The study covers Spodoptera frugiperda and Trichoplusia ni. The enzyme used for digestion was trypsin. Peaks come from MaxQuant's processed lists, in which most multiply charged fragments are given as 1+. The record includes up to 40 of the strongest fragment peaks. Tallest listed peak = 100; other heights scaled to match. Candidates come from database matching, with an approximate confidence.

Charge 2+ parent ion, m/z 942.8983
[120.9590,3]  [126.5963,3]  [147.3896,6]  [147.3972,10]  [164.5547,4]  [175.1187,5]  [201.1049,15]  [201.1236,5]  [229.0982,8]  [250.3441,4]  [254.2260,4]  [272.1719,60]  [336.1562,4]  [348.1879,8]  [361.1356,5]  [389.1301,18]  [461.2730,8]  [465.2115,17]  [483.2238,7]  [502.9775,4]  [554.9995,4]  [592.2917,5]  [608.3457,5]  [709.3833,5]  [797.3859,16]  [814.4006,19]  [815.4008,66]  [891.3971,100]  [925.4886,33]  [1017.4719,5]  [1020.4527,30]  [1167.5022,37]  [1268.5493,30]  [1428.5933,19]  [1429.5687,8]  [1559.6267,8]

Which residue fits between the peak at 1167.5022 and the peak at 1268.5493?
Peak-to-peak difference 101.0471; matches threonine (T), residue mass 101.0477.

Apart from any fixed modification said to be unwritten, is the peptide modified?
Yes. On the peptide: carbamidomethylation on C5 and carbamidomethylation on C12.

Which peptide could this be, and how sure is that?
EVPMC[Carbamidomethyl]TFEPSDC[Carbamidomethyl]SAVR
Conf.: 99%

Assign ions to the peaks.
y1 at 175.12; internal PM-CO at 201.10; a2 at 201.12; internal PM at 229.10; internal PMC[Carbamidomethyl] at 389.13; y5 at 592.29; y8 at 891.40; y9 at 1020.45; y10 at 1167.50; y11 at 1268.55; y12 at 1428.59; y13 at 1559.63